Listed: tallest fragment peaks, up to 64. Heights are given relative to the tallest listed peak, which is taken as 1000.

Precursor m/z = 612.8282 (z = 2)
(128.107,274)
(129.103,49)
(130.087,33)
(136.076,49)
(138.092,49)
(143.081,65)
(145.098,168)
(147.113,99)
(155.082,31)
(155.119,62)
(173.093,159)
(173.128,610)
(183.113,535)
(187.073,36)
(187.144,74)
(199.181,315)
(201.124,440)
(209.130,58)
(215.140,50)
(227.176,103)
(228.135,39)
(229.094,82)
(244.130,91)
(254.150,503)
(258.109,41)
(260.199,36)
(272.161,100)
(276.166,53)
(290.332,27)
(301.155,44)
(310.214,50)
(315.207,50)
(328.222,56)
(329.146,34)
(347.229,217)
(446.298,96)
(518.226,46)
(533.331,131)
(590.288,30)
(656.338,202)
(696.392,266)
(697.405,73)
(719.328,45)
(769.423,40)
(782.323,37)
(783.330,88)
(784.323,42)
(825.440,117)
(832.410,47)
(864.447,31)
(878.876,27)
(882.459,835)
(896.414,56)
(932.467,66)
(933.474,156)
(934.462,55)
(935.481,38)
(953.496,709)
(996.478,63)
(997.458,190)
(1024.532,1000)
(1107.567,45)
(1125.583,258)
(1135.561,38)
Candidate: VTAAGEYSVSIK [near certain]
Modifications: none
Calculated monoisotopic mass: 1223.6398 Da
Mass error: +1.7 ppm
From protein: Filamin-A (BV898_02899, A0A1W0X6M3)
Location: 2407-2418
Protein's organism: Hypsibius exemplaris
Measured neutral mass: 1223.642 Da
Stretches of unproven order: none
Labelled peaks: 129.103: y1-H2O; 130.087: y1-NH3; 136.076: imm. Y; 143.081: int(AA); 145.098: int(TA-CO); 147.113: y1; 155.082: int(TA-H2O); 173.093: int(TA); 173.128: a2; 183.113: b2-H2O; 187.073: int(GE); 201.124: b2; 244.130: int(TAA); 254.150: b3-H2O; 258.109: int(AGE); 260.199: y2; 272.161: b3; 329.146: int(AAGE); 347.229: y3; 446.298: y4; 533.331: y5; 696.392: y6; 825.440: y7; 864.447: y8-H2O; 882.459: y8; 935.481: y9-H2O; 953.496: y9; 1024.532: y10; 1107.567: y11-H2O; 1125.583: y11

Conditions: The study's record names Ramazzottius varieornatus and Hypsibius exemplaris. Recorded for this sample: material: storage cells; treatment: starved 48 h. Cleaved with trypsin. The instrument in this experiment was Orbitrap Exploris 480; ions were fragmented by HCD.